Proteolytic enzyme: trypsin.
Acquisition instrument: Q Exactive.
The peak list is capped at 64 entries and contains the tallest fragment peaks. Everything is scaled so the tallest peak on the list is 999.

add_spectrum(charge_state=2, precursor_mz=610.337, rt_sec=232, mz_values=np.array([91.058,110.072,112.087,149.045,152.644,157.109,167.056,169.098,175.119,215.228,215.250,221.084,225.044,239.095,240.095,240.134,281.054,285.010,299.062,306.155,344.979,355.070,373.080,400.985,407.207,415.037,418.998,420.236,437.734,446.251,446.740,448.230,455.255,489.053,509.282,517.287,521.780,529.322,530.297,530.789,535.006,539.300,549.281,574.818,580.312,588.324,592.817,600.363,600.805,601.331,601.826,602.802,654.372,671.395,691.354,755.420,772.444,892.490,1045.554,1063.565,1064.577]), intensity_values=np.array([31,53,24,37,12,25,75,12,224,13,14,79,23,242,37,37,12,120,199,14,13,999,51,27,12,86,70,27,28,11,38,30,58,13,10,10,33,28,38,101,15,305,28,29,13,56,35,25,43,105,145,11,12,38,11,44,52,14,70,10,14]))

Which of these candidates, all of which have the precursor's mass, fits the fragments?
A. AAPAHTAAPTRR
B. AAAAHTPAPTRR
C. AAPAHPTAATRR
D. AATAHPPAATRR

Answer: A (AAPAHTAAPTRR). Matched b and y fragment ions: 13 for A, 7 for B, 8 for C and 6 for D.

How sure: 99%
Fragment ions: y1 at 175.119, y4 at 529.322, y5 at 600.363, y6 at 671.395, y7 at 772.444, y8^2 at 455.255, y10^2 at 539.300, y11^2 at 574.818, b3 at 240.134, b5 at 448.230, b6 at 549.281, b8 at 691.354, b11 at 1045.554, y1-H2O at 157.109, y6-NH3 at 654.372, y7-NH3 at 755.420, y8-H2O^2 at 446.251, y8-NH3^2 at 446.740, y10-H2O^2 at 530.297, y10-NH3^2 at 530.789, a5 at 420.236, p-H2O^2 at 601.331, p-NH3^2 at 601.826, internal PAH at 306.155, internal PAHT at 407.207, Imm-H at 110.072, Imm-R-NH3 at 112.087